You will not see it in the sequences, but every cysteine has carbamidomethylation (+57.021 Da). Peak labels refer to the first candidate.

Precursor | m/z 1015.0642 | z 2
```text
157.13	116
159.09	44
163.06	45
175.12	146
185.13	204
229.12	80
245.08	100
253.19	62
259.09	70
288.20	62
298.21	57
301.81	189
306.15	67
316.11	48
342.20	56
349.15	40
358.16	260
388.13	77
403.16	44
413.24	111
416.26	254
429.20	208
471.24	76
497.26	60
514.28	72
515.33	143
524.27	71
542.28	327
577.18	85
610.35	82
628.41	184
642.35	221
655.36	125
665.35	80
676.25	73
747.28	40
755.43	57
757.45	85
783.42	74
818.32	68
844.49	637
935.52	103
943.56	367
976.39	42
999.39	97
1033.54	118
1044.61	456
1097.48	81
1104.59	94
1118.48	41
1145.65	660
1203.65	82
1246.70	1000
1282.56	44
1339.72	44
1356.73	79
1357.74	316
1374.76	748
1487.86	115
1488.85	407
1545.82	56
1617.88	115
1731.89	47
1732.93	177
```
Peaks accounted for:
- a2, 157.13
- y1, 175.12
- b2, 185.13
- int. LD, 229.12
- int. DE, 245.08
- y2, 288.20
- b3, 298.21
- int. LLD, 342.20
- int. LDE, 358.16
- b4, 413.24
- y3, 416.26
- int. LLDE, 471.24
- a5, 514.28
- y4, 515.33
- b5-H2O, 524.27
- b5, 542.28
- y5, 628.41
- b6, 655.36
- a7, 755.43
- y6, 757.45
- b7, 783.42
- y7, 844.49
- y8, 943.56
- y9, 1044.61
- y10, 1145.65
- y11, 1246.70
- y12-NH3, 1357.74
- y12, 1374.76
- y13, 1487.86
Sequences that fit:
#1 ALLDELQTTTVSELVQLR, 99%
Modified residues: none | Theoretical neutral mass: 2028.1103 Da | Precursor mass error: +1.8 ppm | Explained intensity: 68% | From protein: Uncharacterized protein (SMACR_08016, A0A8S8ZWG8) | Location: 441-458 | Precursor neutral mass: 2028.114 Da

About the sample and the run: The sample material stems from Sordaria macrospora. The sample: strain: R19027 (wild type); genotype: wild type; genome: PRJNA391581; material: mycelium; time: 7 days; medium: BMM liquid medium; method: trypsin digestion, pH 8. The proteins had been digested by trypsin.